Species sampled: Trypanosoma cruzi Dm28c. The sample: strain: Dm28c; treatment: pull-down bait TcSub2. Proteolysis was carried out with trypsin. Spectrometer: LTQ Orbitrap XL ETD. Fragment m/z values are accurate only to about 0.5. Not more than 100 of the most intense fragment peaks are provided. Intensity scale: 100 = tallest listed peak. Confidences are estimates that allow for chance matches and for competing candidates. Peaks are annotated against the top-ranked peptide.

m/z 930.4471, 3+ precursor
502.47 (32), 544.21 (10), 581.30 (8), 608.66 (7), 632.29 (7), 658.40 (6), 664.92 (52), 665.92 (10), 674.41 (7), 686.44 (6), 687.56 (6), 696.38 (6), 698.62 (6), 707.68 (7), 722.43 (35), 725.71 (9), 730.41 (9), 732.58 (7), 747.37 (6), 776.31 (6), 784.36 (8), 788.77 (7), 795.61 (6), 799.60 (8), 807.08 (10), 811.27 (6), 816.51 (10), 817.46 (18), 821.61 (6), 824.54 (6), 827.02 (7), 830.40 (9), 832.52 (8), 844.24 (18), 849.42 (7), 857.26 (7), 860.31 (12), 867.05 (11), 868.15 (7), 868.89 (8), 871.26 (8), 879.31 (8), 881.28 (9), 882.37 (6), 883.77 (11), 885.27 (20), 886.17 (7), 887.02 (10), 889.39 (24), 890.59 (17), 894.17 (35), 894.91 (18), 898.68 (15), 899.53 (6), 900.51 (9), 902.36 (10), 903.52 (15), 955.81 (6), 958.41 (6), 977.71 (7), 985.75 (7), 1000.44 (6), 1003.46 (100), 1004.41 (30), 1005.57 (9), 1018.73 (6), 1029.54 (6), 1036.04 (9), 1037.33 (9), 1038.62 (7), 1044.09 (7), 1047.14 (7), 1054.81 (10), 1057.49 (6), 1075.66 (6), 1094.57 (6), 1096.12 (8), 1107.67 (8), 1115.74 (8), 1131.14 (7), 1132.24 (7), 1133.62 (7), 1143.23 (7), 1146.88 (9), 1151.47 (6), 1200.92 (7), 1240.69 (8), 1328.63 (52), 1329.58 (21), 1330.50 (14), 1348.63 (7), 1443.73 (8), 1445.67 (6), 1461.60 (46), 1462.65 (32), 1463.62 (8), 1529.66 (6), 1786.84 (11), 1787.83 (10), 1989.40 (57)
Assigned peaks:
ion	m/z
y5	581.30
y6	696.38
y9	1003.46
y9^2+	502.47
y12	1328.63
y12^2+	664.92
y16^2+	879.31
b7	776.31
b8	889.39
b13	1348.63
b14	1461.60
b16^2+	844.24
b17	1786.84
b17^2+	894.17
b9-18	958.41
b14-18	1443.73
b14-18^2+	722.43
b20-18^2+	1038.62
b21-18^2+	1096.12
b8 isotope	890.59
y9 isotope	1004.41
y12 isotope	1329.58
b14 isotope	1462.65
b17 isotope	1787.83
Suggested sequence: QSLC(cam)DTALSGVESLPEVPPLDFGSDR
P(correct): 0.90
Other candidates: none found
Modified residues: carbamidomethylation on C4
Molecular formula: C119H189N31O44S
Calculated monoisotopic mass: 2788.3225 Da
Precursor error: -1.1 ppm
Explained intensity: 46%
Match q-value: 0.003
Organism: Trypanosoma cruzi